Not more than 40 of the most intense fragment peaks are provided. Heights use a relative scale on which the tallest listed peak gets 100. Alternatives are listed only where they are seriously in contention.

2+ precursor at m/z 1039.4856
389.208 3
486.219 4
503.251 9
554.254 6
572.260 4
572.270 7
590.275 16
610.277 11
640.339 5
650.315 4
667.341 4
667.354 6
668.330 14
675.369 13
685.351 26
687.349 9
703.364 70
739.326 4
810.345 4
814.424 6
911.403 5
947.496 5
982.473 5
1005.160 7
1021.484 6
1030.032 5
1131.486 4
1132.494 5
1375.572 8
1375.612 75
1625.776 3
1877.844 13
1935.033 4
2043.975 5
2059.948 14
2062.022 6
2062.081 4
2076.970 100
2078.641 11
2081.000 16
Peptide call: TVTSSNIPFGYTAEGC[Carbamidomethyl]FAR
Assignment confidence: secure
Error: -0.4 ppm | Intensity explained: 50% | Observed mass: 2076.957 Da
Identified fragments:
389.208 3 b4
486.219 4 ?
503.251 9 ?
554.254 6 ?
572.260 4 ?
572.270 7 b6-H2O
590.275 16 b6
610.277 11 y5
640.339 5 ?
650.315 4 ?
667.341 4 ?
667.354 6 ?
668.330 14 ?
675.369 13 a7
685.351 26 b7-H2O
687.349 9 ?
703.364 70 b7
739.326 4 y6
810.345 4 y7
814.424 6 ?
911.403 5 y8
947.496 5 b9
982.473 5 ?
1005.160 7 ?
1021.484 6 ?
1030.032 5 ?
1131.486 4 y10
1132.494 5 y10 isotope
1375.572 8 ?
1375.612 75 y12
1625.776 3 ?
1877.844 13 y17
1935.033 4 ?
2043.975 5 ?
2059.948 14 ?
2062.022 6 ?
2062.081 4 ?
2076.970 100 ?
2078.641 11 ?
2081.000 16 ?

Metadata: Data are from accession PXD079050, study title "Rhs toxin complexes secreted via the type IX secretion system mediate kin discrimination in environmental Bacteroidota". Source species: Chryseobacterium nematophagum. Conditions of this sample: material: culture supernatant (secreted proteins); genotype: wild type; time: overnight culture; extract: TCA precipitation. Peptides were generated by digestion with trypsin. The spectra were recorded on timsTOF HT.